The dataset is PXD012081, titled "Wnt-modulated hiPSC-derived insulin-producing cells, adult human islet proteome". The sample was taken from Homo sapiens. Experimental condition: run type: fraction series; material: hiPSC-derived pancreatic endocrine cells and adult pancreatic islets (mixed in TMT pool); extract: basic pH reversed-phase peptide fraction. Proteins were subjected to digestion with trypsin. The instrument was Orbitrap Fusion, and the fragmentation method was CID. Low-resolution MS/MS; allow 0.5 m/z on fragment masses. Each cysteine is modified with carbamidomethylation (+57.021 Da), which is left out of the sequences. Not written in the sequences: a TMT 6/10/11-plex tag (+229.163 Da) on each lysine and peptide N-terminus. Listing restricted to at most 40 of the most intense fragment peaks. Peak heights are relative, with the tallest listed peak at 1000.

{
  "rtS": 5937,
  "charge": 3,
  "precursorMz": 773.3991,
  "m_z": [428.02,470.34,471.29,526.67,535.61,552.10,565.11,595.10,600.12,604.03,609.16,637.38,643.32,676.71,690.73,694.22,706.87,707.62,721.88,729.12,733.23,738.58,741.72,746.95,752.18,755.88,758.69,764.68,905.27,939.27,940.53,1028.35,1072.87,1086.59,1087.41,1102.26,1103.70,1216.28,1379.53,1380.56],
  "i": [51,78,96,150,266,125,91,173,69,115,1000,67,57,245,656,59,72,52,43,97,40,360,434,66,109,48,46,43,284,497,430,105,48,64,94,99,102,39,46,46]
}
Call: HVQMESQFYPTPNEIIR
Match confidence: confident, 99%
Calculated mass: 2317.1728 Da
Precursor error: +1.2 ppm
Intensity explained: 51%
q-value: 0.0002
Protein: Hexokinase HKDC1 (HKDC1, Q2TB90)
Measured neutral mass: 2317.175 Da
Fragment annotation: y8++ = 470.34, b6++ = 471.29, b7++ = 535.61, y9++ = 552.10, b8++ = 609.16, b9++ = 690.73, y12++ = 733.23, b10++ = 738.58, y8 = 939.27, y9 = 1102.26, b8 = 1216.28, b9 = 1379.53, b9 isotope = 1380.56